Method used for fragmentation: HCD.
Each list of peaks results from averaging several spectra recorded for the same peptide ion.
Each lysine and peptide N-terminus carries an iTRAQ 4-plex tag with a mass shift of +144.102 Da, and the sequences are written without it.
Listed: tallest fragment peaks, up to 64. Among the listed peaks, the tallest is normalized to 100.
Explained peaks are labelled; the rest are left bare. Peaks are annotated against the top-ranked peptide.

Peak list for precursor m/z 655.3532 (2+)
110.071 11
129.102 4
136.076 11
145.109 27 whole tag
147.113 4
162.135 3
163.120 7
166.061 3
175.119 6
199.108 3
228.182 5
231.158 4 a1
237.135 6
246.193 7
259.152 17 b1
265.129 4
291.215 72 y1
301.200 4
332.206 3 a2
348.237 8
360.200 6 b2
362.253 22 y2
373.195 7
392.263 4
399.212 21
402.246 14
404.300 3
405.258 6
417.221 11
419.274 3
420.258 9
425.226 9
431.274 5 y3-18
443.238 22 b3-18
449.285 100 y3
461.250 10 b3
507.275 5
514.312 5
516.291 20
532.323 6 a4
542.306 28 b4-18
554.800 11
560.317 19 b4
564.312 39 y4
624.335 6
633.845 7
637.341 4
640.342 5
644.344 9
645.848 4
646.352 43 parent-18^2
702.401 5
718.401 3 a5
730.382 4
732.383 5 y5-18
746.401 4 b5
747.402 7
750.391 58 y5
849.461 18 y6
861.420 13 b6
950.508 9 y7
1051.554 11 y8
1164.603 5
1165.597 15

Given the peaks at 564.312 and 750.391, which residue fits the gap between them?
The match is tryptophan (W): gap 186.079, residue mass 186.079.

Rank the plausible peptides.
NTTVWDSAK 0.99